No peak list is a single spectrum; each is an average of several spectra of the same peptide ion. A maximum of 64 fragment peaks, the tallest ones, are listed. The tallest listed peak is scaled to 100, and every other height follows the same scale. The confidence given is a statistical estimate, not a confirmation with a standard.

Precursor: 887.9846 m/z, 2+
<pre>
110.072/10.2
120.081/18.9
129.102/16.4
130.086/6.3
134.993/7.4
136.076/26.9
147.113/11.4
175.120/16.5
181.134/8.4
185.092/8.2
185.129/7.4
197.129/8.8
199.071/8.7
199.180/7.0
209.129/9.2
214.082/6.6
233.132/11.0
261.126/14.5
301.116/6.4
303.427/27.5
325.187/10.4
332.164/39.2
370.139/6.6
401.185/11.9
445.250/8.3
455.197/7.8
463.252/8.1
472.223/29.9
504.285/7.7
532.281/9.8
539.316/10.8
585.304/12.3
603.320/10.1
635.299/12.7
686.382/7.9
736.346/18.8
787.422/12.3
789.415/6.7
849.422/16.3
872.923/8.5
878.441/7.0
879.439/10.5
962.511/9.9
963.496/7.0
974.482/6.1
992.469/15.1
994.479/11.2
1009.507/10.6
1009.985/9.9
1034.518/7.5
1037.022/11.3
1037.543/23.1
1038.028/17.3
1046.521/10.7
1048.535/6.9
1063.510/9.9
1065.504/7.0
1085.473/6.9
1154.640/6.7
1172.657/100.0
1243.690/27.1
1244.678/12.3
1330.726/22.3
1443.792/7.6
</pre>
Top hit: LAM(ox)LSAPLLITGDTGTGK
Estimated confidence: almost certain
Molecular formula: C77H135N19O26S
Calculated monoisotopic mass: 1773.9546 Da
Intensity explained: 49%
Bond coverage: 11 of 17
From protein: HTH-type transcriptional regulatory protein TyrR (tyrR, P07604)
Residues: 223-240
Taxon: Escherichia coli
Fragment assignments:
y1-H2O: 129.10
y1-NH3: 130.09
y1: 147.11
b2: 185.13
int(M(ox)L-CO): 233.13
int(M(ox)L): 261.13
b3: 332.16
b4: 445.25
y5: 463.25
a5: 504.29
b5: 532.28
b6-CH4SO: 539.32
b6-H2O: 585.30
b6: 603.32
y7: 635.30
y8: 736.35
y16-NH3++: 787.42
y9: 849.42
y10: 962.51
y12-H2O: 1154.64
y12: 1172.66
y13: 1243.69
y13 isotope: 1244.68
y14: 1330.73
y15: 1443.79

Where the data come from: Sampled organism(s): Escherichia coli. Fragmentation was carried out by HCD.